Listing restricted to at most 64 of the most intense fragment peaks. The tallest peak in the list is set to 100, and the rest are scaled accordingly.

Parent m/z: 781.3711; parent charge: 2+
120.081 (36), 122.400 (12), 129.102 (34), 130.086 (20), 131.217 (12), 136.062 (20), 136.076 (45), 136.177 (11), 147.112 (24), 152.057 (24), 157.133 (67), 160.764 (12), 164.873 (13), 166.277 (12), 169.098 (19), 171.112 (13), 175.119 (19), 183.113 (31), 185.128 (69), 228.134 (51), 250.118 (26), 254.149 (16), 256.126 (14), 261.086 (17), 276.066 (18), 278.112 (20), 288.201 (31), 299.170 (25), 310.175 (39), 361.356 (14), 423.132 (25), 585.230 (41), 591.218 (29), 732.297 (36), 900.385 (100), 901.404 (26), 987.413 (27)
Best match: LAINYSPAFC(cam)DYK
Probability: 99%
Elemental formula: C72H104N16O21S; Mass error: -0.4 ppm; Bond coverage: 7 of 12; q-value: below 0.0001; Neutral mass: 1560.728 Da; Residues the ladder does not order: L1-A2, I3-Y5, P7-A8, C10-D11
Ion assignments:
120.081 36 imm. F
122.400 12 ?
129.102 34 y1-H2O+
130.086 20 y1-NH3+
131.217 12 ?
136.062 20 ?
136.076 45 imm. Y
136.177 11 ?
147.112 24 y1+
152.057 24 ?
157.133 67 a2+
160.764 12 ?
164.873 13 ?
166.277 12 ?
169.098 19 int PA
171.112 13 ?
175.119 19 ?
183.113 31 ?
185.128 69 b2+
228.134 51 int IN
250.118 26 int NY-CO
254.149 16 ?
256.126 14 int SPA
261.086 17 ?
276.066 18 ?
278.112 20 int NY
288.201 31 ?
299.170 25 int AIN
310.175 39 y2+
361.356 14 ?
423.132 25 int FC(cam)D
585.230 41 y4+
591.218 29 int PAFC(cam)D
732.297 36 y5+
900.385 100 y7+
901.404 26 ?
987.413 27 y8+

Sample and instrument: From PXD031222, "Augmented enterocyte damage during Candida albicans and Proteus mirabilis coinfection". The study covers Candida albicans and Proteus mirabilis HI4320. Sample conditions: strain: HI4320; medium: KBM cell culture medium; treatment: none (unconditioned medium); time: 5 h. For digestion, trypsin was used. The experiment used Q Exactive HF as its mass spectrometer.